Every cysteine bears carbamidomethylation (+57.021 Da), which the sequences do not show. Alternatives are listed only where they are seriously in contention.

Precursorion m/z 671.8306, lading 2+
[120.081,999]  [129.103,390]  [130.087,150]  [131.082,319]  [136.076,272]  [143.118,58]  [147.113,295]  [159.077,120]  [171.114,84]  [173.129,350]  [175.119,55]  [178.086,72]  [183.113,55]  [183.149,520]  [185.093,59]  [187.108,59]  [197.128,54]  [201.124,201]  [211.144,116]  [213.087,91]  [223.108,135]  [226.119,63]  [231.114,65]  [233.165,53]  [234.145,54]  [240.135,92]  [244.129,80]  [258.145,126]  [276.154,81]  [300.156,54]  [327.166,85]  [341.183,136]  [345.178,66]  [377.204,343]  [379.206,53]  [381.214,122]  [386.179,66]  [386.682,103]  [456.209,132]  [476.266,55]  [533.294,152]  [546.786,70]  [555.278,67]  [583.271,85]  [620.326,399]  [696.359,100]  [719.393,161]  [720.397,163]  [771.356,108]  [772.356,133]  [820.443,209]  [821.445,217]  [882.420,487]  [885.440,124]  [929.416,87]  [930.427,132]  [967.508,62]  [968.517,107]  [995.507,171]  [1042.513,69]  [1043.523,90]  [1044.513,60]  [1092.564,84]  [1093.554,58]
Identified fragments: y1 +K 147.113; y2 +S 234.145; y3 +F 381.214; y5 +SD 583.271; y6 +L 696.359; y8 +GE 882.420; y9 +I 995.507; y10 +P 1092.564; y10^2+ 546.786; y1-H2O 129.103; y1-NH3 130.087; a2 223.108; internal IGE 300.156; imm F 120.081; imm Y 136.076
Candidates, best first:
1. YSPIGELSDFSK (prob. 99%)
Modified residues: none
Monoisotopic mass: 1341.6452 Da
Mass error: +1.0 ppm
Intensity explained: 36%
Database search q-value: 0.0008
Residues the ladder does not order: Y1-S2, G5-E6, S8-D9

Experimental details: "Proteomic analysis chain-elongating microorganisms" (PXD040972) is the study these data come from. Sample details: organism: Clostridium kluyveri-dominated enrichment culture; material: cell pellet; medium: mineral medium. Digestion of the proteins employed trypsin. Which instrument and fragmentation? Q Exactive and HCD.